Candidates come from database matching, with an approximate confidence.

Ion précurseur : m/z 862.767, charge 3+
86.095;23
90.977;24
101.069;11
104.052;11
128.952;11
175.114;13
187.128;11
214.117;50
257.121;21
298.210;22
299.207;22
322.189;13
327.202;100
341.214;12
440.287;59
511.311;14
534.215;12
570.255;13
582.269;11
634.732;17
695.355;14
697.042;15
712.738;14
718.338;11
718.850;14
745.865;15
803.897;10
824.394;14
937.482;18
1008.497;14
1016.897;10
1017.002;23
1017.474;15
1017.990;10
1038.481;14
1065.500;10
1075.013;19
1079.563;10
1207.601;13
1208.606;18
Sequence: [+43.0058]-VALLNPEDLDGAQQAAIEEMLFR
Confidence in the match: 0.40
Lower-ranked matches: anything else [0.60]
Peak identities:
- 322.189: y2 +FR
- 695.355: y5 +EML
- 824.394: y6 +E
- 937.482: y7 +I
- 1079.563: y9 +AA
- 1207.601: y10 +Q
- 1017.002: y18(2+)
- 214.117: b2 +[+43.0058]-VA
- 327.202: b3 +L
- 440.287: b4 +L
- 1065.500: y19-NH3(2+)
- 299.207: a3
- 298.210: internal-ALL
- 86.095: imm L/I
- 104.052: imm M
- 1208.606: y10 13C

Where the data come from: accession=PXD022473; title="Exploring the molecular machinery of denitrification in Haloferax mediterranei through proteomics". The material is from Haloferax mediterranei ATCC 33500. Sample conditions: strain: R-4 (ATCC 33500); material: membrane fraction (detergent micelles); genotype: wild type; treatment: anaerobic with 50 mM nitrate (denitrifying); time: 6 days anaerobic incubation; medium: 20% salt water with 0.5% yeast extract; extract: Triton X-100 solubilised membrane proteins; method: reversed-phase peptide LC, positive ESI QTOF, Auto MS/MS. enzyme=trypsin. Fragmentation was carried out by CID.